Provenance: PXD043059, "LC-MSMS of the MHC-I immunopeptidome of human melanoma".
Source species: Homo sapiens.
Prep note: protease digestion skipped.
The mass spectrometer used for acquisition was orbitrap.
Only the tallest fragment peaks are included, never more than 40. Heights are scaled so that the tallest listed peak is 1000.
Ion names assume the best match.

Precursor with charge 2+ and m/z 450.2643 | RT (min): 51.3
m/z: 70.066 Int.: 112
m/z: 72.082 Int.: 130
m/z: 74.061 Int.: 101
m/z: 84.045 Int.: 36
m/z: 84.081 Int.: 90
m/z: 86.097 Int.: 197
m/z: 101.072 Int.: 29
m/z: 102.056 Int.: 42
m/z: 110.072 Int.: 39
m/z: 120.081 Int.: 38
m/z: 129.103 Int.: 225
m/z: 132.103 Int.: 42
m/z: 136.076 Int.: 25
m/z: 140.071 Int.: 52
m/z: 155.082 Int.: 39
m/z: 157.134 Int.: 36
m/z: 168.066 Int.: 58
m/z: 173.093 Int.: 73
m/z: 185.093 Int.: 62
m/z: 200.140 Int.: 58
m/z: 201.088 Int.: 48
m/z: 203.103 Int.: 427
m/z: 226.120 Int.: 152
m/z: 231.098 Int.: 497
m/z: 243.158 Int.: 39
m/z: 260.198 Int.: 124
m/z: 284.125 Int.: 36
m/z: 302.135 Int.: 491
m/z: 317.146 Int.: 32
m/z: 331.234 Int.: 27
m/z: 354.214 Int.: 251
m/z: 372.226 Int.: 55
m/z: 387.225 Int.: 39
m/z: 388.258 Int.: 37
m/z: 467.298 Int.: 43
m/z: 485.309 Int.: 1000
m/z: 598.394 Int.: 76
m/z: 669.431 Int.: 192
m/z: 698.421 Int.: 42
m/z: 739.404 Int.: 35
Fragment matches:
| m/z | ion |
|---|---|
| 70.07 | P immonium |
| 74.06 | a1 |
| 84.05 | E-H2O immonium |
| 84.08 | K-NH3 immonium |
| 86.10 | L/I immonium |
| 102.06 | E immonium |
| 132.10 | y1 |
| 155.08 | PG internal |
| 173.09 | EA-CO internal |
| 200.14 | AK internal |
| 201.09 | EA internal |
| 203.10 | a2 |
| 226.12 | PGA internal |
| 231.10 | b2 |
| 243.16 | y5 2+ |
| 260.20 | y2 |
| 284.13 | b3-H2O |
| 302.14 | b3 |
| 331.23 | y3 |
| 354.21 | PGAK internal |
| 388.26 | y4 |
| 485.31 | y5 |
| 598.39 | y6 |
| 669.43 | y7 |
Candidate: TEAIPGAKI
Match confidence: very strong, 99%
Mods: none
Calculated mass: 898.5124 Da
Precursor mass error: +1.8 ppm
Bonds covered: 7 of 8
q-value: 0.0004
Species: Homo sapiens
Neutral mass: 898.514 Da